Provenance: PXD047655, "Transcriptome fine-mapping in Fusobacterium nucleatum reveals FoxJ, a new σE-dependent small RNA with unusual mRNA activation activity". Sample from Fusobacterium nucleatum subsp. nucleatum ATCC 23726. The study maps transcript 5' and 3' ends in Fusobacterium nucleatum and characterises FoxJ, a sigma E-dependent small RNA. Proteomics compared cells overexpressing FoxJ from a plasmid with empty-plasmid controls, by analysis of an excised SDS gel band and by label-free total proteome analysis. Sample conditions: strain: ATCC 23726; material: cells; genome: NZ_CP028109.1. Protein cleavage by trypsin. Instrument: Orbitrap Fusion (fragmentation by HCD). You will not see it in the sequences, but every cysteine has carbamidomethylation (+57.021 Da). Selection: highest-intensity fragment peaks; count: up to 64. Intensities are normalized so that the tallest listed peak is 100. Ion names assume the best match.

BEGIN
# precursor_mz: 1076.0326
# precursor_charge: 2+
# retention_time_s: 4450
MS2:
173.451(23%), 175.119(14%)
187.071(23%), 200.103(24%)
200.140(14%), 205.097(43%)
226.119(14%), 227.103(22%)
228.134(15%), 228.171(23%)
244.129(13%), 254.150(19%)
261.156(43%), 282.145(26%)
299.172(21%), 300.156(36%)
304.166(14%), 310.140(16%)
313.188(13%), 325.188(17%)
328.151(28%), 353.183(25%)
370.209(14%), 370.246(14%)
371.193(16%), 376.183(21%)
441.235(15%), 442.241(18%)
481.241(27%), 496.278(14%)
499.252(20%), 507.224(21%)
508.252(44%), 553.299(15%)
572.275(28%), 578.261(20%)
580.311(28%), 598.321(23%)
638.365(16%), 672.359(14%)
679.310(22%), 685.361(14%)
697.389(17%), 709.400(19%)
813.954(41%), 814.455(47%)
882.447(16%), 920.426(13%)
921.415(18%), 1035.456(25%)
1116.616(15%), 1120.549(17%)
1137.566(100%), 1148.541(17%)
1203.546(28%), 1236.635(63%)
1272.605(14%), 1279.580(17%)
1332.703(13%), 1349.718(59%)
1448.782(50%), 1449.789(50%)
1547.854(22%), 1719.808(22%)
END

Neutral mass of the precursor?
The neutral mass is 2150.051 Da, from (m/z − 1.00728) × 2.

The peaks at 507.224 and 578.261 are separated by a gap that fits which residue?
With a residue mass of 71.037, alanine (A) matches the gap of 71.037.

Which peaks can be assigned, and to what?
261.156 is y2 +NK; 376.183 is y3 +D; 507.224 is y4 +M; 578.261 is y5 +A; 679.310 is y6 +T; 921.415 is y8 +NQ; 1035.456 is y9 +N; 1148.541 is y10 +I; 1279.580 is y11 +M; 1719.808 is y15; 205.097 is b2 +FG; 304.166 is b3 +V; 1116.616 is b10; 244.129 is y2-NH3

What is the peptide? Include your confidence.
1. FGVKPETIMINNQTAMDNK [0.99]